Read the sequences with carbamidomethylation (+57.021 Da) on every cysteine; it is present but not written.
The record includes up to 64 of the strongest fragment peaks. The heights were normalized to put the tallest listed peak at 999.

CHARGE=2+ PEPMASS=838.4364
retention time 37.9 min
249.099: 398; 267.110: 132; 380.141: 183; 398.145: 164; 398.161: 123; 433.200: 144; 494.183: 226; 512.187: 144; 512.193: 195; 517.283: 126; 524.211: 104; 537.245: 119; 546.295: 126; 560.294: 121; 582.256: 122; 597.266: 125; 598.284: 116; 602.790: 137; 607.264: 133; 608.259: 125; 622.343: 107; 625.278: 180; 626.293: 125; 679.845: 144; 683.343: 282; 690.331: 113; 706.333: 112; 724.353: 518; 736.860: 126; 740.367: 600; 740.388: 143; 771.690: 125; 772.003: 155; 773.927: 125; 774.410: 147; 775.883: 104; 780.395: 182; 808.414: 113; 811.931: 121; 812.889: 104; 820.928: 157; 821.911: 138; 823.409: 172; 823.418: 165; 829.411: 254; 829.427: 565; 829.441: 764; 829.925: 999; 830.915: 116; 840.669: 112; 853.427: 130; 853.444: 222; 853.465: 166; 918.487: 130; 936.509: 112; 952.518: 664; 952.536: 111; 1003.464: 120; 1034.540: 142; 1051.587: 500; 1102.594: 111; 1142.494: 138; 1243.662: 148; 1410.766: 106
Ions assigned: 829.925 (precursor-17^2+) | 952.518 (y9) | 740.367 (y7) | 829.427 (precursor-18^2+) | 724.353 (b6) | 1051.587 (y10) | 249.099 (b2-18) | 683.343 (y6) | 494.183 (b4-18) | 853.444 (y8) | 512.193 (b4) | 380.141 (b3-18) | 625.278 (b5) | 823.409 (b7) | 398.145 (b3) | 1243.662 (b11) | 433.200 (y4) | 679.845 (b12^2+) | 607.264 (b5-18) | 267.110 (b2) | 918.487 (b8-18) | 546.295 (y5) | 736.860 (b13^2+) | 608.259 (b5-17) | 773.927 (y14^2+) | 706.333 (b6-18) | 936.509 (b8) | 622.343 (b11^2+)
Best candidate: EHMNLVVIGHIDNGK, very high
Elemental formula: C72H118N22O22S
Monoisotopic mass: 1674.8512 Da
Cleavages seen: 13 of 14
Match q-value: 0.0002
Organism: Candidatus Lokiarchaeum
Measured neutral mass: 1674.858 Da

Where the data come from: The sample was sourced from Candidatus Lokiarchaeum ossiferum. Experimental condition: material: formaldehyde-crosslinked cell lysate; treatment: IgG beads (control); extract: immunoprecipitation, on-bead digest. Protein digestion was performed with trypsin. Tandem mass spectra were obtained on timsTOF HT.